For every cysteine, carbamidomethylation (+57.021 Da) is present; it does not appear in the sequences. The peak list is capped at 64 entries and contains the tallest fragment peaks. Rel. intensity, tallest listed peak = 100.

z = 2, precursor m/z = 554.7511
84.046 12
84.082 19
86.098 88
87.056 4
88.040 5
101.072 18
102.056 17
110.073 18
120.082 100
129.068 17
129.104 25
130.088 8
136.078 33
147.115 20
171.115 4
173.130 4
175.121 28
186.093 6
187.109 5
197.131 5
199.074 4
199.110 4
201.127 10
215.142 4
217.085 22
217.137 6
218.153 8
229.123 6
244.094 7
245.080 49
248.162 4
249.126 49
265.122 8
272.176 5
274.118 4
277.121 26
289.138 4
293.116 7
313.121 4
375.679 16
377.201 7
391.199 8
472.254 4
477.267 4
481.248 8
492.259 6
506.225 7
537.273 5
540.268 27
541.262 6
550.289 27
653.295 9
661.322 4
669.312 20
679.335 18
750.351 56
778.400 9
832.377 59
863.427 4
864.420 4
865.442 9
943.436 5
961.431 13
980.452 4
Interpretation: FEYEYAMR
Posterior probability: 0.99
PTMs: none | Explained intensity: 38% | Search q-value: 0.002 | Source protein: Non-POU domain-containing octamer-binding protein (NONO, Q15233) | Precursor neutral mass: 1107.488 Da | Cleavage: one end was not made by the enzyme
Explained peaks:
| m/z | ion |
|---|---|
| 175.121 | y1 |
| 377.201 | y3 |
| 540.268 | y4 |
| 669.312 | y5 |
| 832.377 | y6 |
| 277.121 | b2 |
| 289.138 | y2-NH3 |
| 249.126 | a2 |
| 84.046 | imm. E-H2O |
| 102.056 | imm. E |
| 120.082 | imm. F |
| 136.078 | imm. Y |

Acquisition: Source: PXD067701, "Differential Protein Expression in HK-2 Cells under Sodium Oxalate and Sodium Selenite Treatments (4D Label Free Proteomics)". The biological source of the sample is Homo sapiens. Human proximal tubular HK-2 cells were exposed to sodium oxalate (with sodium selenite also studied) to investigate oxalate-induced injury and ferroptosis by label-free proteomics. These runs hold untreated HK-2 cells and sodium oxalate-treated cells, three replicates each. Recorded for this sample: strain: HK-2; material: cells; treatment: sodium oxalate. The protein sample was treated with trypsin for digestion. Instrument: Q Exactive, HCD.